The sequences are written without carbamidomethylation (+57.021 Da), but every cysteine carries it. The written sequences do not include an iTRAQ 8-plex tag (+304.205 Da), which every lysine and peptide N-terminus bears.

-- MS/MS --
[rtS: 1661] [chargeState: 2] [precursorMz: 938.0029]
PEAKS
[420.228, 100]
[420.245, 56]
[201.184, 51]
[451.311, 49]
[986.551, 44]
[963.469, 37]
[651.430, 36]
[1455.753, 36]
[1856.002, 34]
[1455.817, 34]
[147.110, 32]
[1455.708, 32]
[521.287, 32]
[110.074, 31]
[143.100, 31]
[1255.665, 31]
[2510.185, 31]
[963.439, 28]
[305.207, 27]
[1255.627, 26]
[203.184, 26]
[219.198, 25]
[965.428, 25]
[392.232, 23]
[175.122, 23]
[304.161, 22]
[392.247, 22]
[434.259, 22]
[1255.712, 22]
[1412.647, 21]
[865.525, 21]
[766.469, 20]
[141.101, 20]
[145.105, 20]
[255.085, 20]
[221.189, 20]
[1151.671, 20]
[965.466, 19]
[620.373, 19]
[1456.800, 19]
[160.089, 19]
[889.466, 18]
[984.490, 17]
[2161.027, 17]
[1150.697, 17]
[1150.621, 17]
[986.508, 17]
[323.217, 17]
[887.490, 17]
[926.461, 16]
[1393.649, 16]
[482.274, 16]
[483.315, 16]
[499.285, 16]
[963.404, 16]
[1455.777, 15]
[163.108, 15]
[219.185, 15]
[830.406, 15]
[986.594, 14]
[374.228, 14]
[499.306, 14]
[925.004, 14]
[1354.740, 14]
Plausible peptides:
#1 N[+0.9840]TVPGDVSAMVPGGIR (0.90)
PTMs: deamidation on N1
Formula: C73[13C]7H135N22[15N]O26S
Mass error: +2.0 ppm
Cleavages seen: 7 of 15
Measured neutral mass: 1873.991 Da
Order taken from the database: P4-D6, S8-V11, P12-I15
Interpreted peaks:
| m/z | ion |
|---|---|
| 175.122 | y(1) |
| 392.247 | a(1) |
| 420.245 | b(1) |
| 482.274 | y(5)-NH3 |
| 499.306 | y(5) |
| 521.287 | b(2) |
| 620.373 | b(3) |
| 887.490 | y(9) |
| 889.466 | b(6) |
| 986.551 | y(10) |
| 1255.665 | y(13) |
| 1354.740 | y(14) |
| 1455.753 | b(12)-H2O |
| 1455.777 | y(15) |

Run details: Biological source: Arachis hypogaea. Sample details: run type: fraction series; material: shell; extract: high-pH reversed-phase peptide fraction; itraq channels: mixed treatment conditions. Protein cleavage by trypsin. The mass spectrometer used for acquisition was TripleTOF 5600.